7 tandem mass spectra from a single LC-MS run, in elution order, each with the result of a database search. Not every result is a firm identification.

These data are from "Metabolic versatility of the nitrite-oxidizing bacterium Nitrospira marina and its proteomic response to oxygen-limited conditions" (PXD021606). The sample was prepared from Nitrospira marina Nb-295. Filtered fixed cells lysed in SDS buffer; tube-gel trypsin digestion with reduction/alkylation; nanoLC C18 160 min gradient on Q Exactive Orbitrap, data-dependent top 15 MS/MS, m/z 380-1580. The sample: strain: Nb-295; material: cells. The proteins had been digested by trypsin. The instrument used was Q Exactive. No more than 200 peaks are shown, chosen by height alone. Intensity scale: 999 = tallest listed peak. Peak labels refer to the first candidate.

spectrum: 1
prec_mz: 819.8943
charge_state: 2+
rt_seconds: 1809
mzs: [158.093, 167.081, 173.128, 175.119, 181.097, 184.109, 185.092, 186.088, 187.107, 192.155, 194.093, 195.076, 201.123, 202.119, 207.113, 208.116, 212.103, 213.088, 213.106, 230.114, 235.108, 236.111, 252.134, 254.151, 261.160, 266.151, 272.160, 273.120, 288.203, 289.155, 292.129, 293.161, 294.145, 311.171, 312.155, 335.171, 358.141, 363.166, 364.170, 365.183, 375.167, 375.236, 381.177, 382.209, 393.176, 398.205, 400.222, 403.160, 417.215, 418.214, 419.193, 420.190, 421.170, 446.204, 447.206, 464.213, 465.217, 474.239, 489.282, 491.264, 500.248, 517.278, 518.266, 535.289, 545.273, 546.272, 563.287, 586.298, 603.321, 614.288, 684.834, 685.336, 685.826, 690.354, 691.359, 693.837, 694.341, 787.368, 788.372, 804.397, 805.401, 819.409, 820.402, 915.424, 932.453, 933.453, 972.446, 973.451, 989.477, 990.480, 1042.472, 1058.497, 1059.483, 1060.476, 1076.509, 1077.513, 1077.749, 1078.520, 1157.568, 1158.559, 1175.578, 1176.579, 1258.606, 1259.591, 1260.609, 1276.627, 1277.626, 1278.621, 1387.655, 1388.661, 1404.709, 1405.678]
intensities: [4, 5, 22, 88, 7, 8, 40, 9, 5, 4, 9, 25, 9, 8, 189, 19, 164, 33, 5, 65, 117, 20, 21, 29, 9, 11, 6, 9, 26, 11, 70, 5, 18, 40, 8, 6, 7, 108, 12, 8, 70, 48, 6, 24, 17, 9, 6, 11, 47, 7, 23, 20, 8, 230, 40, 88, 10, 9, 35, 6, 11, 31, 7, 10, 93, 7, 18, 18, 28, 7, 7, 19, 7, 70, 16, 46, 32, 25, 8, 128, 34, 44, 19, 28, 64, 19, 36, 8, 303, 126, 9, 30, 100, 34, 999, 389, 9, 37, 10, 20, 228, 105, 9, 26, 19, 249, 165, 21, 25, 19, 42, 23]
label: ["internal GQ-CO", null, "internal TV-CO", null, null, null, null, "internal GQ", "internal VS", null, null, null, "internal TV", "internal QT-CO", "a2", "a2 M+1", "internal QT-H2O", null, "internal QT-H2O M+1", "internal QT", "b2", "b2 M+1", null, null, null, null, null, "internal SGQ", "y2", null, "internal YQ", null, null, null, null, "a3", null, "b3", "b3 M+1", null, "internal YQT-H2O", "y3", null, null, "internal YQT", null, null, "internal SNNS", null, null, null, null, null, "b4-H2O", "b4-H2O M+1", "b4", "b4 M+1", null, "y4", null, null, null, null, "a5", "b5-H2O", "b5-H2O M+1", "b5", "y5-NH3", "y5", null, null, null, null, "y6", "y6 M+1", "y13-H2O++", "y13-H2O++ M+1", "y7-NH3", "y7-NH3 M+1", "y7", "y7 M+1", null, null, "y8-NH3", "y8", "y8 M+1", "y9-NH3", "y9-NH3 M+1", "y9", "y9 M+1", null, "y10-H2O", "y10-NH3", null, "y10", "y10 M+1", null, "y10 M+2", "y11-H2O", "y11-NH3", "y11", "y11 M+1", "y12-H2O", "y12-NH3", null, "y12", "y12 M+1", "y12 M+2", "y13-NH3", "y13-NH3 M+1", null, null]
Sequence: AYQTVSGQNSNNSVR[Methyl] [toss-up, 50%]

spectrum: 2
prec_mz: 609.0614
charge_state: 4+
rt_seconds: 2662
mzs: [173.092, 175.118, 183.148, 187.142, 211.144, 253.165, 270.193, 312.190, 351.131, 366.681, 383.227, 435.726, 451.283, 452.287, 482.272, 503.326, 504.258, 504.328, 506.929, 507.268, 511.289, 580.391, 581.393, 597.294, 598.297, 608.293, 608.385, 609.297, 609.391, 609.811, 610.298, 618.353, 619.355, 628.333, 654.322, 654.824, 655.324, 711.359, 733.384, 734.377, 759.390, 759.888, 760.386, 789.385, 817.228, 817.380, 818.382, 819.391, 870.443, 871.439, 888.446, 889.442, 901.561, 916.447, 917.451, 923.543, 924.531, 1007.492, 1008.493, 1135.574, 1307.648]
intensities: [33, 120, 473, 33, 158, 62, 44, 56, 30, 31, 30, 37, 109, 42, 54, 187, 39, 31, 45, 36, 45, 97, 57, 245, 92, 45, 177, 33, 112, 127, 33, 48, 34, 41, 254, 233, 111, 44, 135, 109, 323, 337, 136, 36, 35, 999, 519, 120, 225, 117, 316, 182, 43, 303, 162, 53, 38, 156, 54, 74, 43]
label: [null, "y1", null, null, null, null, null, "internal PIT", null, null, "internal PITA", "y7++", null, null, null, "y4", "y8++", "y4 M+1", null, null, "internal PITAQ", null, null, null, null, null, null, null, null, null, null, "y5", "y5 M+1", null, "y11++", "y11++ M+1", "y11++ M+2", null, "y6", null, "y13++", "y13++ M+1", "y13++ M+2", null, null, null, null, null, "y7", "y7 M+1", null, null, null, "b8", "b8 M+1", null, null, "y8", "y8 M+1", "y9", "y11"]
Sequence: VRPDDYGIPITAQHHDDKTVR [very likely, 90%]
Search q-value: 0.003; Cleavage: one end was not made by the enzyme

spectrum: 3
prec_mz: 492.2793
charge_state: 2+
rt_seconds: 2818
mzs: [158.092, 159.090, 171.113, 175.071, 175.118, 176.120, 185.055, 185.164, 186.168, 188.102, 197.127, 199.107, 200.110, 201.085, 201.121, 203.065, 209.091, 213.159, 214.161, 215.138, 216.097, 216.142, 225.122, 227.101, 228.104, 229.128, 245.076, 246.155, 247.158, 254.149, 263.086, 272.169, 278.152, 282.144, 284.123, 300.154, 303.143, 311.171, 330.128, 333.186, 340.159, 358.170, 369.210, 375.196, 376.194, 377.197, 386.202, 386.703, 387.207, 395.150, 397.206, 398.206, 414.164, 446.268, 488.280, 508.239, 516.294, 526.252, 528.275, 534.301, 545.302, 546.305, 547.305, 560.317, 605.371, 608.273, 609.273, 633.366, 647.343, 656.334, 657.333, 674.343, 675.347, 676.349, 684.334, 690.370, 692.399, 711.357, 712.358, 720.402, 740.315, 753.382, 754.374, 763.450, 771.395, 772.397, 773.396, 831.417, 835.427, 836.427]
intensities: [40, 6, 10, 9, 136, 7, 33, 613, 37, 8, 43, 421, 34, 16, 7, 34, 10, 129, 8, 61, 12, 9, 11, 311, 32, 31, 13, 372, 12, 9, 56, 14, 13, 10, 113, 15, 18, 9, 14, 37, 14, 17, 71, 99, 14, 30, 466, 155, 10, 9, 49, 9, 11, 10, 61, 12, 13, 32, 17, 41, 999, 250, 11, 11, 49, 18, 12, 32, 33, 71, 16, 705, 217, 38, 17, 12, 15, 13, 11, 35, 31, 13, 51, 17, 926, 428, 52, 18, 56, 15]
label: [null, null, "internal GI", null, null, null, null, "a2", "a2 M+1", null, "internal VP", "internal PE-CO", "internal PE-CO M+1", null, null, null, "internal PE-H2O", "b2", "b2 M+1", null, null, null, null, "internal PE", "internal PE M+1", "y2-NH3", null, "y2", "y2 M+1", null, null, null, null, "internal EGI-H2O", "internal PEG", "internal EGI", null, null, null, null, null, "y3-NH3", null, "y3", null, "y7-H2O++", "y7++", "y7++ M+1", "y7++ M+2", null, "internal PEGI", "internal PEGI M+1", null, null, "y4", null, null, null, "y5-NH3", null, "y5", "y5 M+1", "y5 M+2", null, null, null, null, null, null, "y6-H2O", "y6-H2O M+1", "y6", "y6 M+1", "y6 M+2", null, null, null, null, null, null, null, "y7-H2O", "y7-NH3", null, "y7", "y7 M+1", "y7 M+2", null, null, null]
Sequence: LVPEGIEGR[Methyl] [toss-up, 45%]; alternatively LVPEGIE[Methyl]GR [long shot, 25%]
The fragments leave the site open.

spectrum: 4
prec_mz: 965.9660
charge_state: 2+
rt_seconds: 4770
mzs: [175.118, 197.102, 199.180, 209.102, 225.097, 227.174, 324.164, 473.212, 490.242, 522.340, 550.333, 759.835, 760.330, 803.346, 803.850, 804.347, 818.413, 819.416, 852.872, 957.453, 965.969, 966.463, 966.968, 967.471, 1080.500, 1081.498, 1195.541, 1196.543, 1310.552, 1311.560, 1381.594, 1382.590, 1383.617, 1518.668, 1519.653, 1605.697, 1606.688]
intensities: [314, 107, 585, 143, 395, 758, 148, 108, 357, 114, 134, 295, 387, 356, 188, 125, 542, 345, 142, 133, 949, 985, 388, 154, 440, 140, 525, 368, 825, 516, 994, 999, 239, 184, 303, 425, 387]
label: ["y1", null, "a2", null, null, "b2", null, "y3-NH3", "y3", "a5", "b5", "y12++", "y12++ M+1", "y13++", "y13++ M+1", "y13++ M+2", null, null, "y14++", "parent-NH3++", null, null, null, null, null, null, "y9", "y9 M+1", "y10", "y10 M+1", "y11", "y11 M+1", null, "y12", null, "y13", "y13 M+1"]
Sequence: ILVSHADNFDSQNWER [very likely, 90%]
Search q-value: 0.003; Protein match: Aconitate hydratase A (NSPZN2_10477, A0ABM8QHE3)

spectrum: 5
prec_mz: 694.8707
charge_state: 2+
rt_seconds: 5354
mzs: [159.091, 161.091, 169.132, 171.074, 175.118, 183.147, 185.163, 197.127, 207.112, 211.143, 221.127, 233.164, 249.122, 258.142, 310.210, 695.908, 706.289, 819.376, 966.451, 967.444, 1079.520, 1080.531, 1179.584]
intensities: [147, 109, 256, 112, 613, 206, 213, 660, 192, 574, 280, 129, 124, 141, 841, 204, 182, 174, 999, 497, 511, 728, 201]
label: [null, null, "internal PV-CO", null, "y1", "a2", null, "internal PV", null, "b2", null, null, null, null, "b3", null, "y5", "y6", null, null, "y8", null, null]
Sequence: LPVIFIC[Carbamidomethyl]E[Methyl]NNR [very likely, 85%]
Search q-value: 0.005; Protein match: Pyruvate dehydrogenase E1 component subunit alpha (pdhA, A0ABM8RN97)

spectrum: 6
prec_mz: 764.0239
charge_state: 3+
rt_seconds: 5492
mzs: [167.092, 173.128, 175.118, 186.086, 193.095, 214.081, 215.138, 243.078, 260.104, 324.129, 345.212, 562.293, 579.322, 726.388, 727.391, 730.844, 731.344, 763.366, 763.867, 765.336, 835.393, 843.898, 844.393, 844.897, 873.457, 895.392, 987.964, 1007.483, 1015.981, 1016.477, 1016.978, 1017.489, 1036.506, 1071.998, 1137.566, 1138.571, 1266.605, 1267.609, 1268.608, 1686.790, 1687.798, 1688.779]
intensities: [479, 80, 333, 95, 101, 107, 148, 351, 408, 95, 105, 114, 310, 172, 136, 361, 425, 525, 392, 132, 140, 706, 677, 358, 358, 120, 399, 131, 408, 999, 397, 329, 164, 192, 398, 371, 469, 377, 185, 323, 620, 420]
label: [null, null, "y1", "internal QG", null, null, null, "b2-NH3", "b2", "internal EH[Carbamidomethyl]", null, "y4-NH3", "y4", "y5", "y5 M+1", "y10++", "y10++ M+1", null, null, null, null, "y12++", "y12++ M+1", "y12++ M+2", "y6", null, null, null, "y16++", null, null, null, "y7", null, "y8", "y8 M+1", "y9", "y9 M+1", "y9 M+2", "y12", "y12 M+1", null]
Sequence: MQGSSLPEH[Carbamidomethyl]ETYFFYLQR [likely, 75%]

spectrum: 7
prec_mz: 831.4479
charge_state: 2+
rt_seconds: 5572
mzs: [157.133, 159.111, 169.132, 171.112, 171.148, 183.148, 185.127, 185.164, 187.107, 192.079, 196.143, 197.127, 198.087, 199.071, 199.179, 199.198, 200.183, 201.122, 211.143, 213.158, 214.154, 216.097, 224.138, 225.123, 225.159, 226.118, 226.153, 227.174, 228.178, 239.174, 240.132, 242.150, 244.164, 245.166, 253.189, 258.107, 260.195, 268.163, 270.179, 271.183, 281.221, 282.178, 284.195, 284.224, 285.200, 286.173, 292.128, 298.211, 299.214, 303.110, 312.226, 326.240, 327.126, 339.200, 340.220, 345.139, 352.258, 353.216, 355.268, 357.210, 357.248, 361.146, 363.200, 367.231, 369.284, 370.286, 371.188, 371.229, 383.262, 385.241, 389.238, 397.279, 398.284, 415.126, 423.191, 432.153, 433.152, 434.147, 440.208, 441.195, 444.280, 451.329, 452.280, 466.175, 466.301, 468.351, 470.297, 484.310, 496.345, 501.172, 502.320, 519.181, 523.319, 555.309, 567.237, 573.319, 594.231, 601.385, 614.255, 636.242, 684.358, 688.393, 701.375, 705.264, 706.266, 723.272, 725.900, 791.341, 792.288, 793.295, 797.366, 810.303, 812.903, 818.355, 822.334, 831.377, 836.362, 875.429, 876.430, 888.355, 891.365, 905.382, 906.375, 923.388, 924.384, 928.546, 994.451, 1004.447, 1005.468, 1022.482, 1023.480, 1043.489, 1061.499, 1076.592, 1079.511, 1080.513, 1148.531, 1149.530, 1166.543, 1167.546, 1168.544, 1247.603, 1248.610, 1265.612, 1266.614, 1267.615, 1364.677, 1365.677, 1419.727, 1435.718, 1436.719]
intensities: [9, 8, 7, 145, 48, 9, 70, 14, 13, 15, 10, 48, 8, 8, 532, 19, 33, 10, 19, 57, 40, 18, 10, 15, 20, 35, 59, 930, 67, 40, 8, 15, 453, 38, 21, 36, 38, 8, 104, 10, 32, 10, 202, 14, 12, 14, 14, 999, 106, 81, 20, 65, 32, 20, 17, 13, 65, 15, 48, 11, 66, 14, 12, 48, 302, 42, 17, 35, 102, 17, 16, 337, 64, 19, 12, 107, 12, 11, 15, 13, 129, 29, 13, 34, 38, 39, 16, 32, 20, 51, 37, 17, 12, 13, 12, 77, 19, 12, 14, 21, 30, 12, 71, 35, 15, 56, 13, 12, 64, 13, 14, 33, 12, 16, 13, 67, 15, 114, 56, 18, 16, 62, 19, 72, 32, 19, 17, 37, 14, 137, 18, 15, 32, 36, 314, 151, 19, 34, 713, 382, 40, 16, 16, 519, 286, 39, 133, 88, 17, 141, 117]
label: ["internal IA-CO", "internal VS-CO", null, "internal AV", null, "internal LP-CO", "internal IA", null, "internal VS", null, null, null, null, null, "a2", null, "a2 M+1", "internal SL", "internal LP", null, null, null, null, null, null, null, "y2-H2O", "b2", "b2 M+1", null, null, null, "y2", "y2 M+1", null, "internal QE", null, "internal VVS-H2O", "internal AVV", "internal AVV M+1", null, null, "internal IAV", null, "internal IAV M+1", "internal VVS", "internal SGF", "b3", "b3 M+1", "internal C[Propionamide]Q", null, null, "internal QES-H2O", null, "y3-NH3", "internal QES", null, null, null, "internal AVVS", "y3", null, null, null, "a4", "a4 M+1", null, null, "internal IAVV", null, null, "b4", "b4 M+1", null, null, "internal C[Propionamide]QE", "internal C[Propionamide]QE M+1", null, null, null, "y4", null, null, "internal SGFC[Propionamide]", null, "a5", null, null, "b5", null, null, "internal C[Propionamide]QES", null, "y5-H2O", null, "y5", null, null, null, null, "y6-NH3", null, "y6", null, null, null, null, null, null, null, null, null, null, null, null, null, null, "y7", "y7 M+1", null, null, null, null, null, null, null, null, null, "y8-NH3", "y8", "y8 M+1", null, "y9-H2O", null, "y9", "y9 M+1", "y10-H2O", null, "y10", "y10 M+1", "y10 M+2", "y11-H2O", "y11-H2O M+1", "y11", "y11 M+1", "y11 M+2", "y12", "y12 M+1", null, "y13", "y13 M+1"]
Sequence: LIAVVSGFC[Propionamide]QESLPK [very likely, 90%]
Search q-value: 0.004; Protein match: ATP citrate lyase, alpha subunit (aclA, D8PBJ2)